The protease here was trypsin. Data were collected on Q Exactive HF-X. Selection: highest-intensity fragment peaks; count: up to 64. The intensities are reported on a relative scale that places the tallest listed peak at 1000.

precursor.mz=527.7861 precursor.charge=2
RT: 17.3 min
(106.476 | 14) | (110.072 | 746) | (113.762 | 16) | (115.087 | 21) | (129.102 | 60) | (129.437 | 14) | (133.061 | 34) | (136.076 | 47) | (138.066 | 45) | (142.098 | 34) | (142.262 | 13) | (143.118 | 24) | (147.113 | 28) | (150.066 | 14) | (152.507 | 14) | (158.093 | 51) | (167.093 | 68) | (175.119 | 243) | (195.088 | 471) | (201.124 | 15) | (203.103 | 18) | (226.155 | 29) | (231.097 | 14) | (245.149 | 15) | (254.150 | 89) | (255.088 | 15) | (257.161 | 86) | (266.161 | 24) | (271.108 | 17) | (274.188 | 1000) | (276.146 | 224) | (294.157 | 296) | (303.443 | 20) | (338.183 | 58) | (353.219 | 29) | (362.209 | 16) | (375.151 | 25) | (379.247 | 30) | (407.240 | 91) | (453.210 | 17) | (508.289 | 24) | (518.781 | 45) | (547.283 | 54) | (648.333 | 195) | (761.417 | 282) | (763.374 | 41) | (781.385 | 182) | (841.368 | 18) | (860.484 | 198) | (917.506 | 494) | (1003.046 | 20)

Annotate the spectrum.
274.19 y2+, 110.07 Imm-H, 917.51 y9+, 195.09 b2+, 294.16 b3+, 761.42 y7+, 175.12 y1+, 276.15 b3-H2O+, 860.48 y8+, 648.33 y6+, 781.39 b8+, 407.24 b4+, 257.16 y2-NH3+, 167.09 a2+, 547.28 y5+, 158.09 y1-NH3+, 518.78 precursor-H2O++, 763.37 b8-H2O+, 379.25 a4+, 375.15 internal TSAD, 508.29 b5+, 266.16 a3+

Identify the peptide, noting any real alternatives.
HGVITSADVR
Confidence in the match: confident

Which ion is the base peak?
That peak, m/z 274.188, is y2+: the last 2 residues (VR), charge 1+.

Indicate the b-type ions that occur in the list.
b2, b3, b4, b5 and b8.

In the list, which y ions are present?
y1, y2, y5, y6, y7, y8 and y9.